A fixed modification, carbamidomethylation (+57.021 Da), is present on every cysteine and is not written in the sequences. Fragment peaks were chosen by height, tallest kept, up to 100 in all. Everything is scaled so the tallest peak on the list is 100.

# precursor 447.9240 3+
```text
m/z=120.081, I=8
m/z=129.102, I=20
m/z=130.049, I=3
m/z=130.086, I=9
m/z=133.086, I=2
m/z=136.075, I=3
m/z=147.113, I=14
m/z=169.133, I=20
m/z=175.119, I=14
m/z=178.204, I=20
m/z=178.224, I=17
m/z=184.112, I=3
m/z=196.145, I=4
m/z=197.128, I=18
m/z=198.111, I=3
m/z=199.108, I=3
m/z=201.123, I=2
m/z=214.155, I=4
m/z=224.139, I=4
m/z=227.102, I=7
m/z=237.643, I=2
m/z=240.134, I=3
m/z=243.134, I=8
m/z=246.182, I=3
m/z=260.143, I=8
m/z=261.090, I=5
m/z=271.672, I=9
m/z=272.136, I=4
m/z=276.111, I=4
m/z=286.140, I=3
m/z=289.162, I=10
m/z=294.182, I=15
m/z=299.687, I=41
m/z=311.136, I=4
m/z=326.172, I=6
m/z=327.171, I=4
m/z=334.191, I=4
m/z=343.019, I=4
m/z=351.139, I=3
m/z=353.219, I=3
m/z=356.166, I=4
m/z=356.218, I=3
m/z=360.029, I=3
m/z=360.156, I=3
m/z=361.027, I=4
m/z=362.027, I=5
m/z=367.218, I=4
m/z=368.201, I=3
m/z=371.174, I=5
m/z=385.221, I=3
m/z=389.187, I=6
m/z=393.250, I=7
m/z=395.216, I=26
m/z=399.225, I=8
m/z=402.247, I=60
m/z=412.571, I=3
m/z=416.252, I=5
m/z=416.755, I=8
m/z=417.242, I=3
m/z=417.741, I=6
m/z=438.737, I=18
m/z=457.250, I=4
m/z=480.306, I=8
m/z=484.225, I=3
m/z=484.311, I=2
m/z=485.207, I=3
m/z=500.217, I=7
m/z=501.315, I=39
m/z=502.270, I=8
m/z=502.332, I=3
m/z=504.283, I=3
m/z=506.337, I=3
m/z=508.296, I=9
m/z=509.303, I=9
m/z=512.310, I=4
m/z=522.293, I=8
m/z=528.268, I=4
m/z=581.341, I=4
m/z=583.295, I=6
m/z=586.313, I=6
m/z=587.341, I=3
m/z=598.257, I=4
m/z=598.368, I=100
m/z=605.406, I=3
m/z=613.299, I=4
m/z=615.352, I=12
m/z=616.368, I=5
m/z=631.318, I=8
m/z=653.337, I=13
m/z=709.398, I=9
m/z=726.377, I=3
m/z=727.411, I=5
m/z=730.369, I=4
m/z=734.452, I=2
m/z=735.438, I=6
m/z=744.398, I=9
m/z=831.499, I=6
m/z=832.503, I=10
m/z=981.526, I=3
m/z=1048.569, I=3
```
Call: MKELLEPVLNR, very high, 99%
Modifications: none
Molecular formula: C59H104N16O17S
Calculated mass: 1340.7486 Da
Mass error: +1.2 ppm
Explained intensity: 41%
Bonds covered: 9 of 10
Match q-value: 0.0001
Neutral mass: 1340.750 Da
Residues whose order the peaks leave open: M1-K2
Fragment annotation:
175.119: y1
260.143: b2
272.136: y2-NH3
289.162: y2
299.687: y5^2+
326.172: EPV internal
356.218: ELL internal
371.174: b3-H2O
385.221: y3-NH3
389.187: b3
402.247: y3
484.311: KELL internal
501.315: y4
502.270: b4
581.341: y5-NH3
598.368: y5
615.352: b5
709.398: y6-H2O
727.411: y6
744.398: b6
Further peaks fit a co-eluting peptide: RTHLPEVFLVK, charge 3, m/z 446.94; its peaks: y1 147.113, y2 246.182, b3 395.216, y4 506.337, b4 508.296, y5 605.406, y7 831.499

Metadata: Biological source: Macaca mulatta. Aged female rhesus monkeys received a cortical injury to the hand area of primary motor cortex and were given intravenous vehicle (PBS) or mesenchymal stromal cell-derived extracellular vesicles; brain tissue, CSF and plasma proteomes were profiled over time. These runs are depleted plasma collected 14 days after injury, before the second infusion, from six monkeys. Recorded for this sample: material: depleted plasma; health: cortical injury of primary motor cortex; time: 14 days after injury (before second infusion). Digest: trypsin. Instrument = Orbitrap Fusion Lumos; fragmentation = HCD.